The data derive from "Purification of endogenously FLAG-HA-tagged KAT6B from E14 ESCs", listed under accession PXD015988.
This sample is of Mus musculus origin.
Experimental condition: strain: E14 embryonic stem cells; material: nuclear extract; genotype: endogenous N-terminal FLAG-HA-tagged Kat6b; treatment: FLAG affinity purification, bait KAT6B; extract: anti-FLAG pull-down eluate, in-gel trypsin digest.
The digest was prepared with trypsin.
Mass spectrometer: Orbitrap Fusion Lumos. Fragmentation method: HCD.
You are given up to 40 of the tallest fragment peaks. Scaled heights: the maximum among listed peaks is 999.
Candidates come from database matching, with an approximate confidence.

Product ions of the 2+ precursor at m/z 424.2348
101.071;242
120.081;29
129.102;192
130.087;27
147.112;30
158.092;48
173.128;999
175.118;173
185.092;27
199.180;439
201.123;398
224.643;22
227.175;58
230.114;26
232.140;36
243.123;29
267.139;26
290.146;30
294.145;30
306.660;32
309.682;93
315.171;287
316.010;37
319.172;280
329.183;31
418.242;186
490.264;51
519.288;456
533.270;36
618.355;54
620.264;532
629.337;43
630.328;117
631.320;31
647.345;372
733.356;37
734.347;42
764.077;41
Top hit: SLQTVSGR - firm
Elemental formula: C34H62N12O13
Calculated monoisotopic mass: 846.4559 Da
Matched intensity: 64%
Backbone bonds with an ion: 6 of 7
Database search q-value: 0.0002
Protein: Apoptosis inhibitor 5 (Api5, O35841)
Location: 203-210
Species: Mus musculus
Observed mass: 846.455 Da
Residues whose order the peaks leave open: S1-L2
Fragment ions:
101.071	imm(Q)
158.092	y1-NH3
173.128	a2
175.118	y1
201.123	b2
230.114	internal QT
232.140	y2
315.171	y6-H2O^2+
319.172	y3
329.183	b3
418.242	y4
519.288	y5
629.337	y6-H2O
647.345	y6